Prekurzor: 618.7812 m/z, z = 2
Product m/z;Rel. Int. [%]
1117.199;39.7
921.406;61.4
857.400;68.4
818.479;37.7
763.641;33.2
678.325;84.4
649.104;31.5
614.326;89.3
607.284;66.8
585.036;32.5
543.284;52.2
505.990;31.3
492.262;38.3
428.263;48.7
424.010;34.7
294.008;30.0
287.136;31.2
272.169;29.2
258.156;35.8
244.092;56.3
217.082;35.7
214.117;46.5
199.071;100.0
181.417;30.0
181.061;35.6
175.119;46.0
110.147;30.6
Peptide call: ESVNEADAVM[+15.9949]R - firm, 99%
Mass error: +2.1 ppm; Bond coverage: 6 of 10; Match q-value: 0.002; Observed mass: 1235.548 Da; Order not fixed by the main ion series: E1-S2, N4-E5, A8-M10
What each peak is:
| m/z | ion |
|---|---|
| 199.071 | b2-18 |
| 614.326 | y6-64 |
| 678.325 | y6 |
| 607.284 | y5 |
| 921.406 | y8 |
| 428.263 | y4-64 |
| 175.119 | y1 |
| 492.262 | y4 |
| 258.156 | y2-64 |
| 217.082 | b2 |

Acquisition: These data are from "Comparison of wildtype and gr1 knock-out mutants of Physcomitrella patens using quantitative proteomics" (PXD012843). Sample source (organism): Physcomitrium patens. Sample conditions: material: protonema; treatment: low light; mixed genotypes: wild type background (plastid roGFP2 sensor line) and gr1 knockout. Proteins were proteolysed with trypsin. Spectra were recorded on Q Exactive using HCD fragmentation.